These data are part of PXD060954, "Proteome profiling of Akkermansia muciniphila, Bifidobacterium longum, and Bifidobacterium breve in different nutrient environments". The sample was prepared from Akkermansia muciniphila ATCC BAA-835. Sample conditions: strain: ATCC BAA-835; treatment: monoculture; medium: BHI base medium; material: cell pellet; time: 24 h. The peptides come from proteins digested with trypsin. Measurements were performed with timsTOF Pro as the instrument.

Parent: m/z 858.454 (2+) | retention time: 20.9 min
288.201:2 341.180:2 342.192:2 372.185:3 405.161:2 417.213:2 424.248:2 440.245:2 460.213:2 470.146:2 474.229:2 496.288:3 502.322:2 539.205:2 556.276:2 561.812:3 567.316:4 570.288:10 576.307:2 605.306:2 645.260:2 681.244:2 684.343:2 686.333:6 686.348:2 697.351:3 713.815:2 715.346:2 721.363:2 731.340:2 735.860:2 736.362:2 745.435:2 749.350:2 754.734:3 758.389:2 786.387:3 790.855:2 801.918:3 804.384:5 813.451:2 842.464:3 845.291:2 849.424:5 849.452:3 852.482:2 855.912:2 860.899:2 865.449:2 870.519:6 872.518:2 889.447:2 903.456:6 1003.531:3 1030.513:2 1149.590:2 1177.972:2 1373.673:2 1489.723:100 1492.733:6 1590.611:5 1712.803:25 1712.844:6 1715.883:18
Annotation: 570.288 y6; 804.384 y8; 903.456 y9; 1149.590 y11; 1489.723 y15; 801.918 y16 2+; 567.316 b6; 813.451 b8; 786.387 y8-H2O; 736.362 y15-H2O 2+; 849.452 parent-H2O 2+
Plausible peptides:
1. ILPGDAFVVYAPGPDGK | 0.90
Modifications: none | Elemental formula: C81H122N18O23 | Explained intensity: 45% | Bonds covered: 6 of 16 | Protein's organism: Akkermansia muciniphila | Neutral mass: 1714.893 Da | Order not shown by the fragments: P3-A6, F7-V8, Y10-A11, P12-K17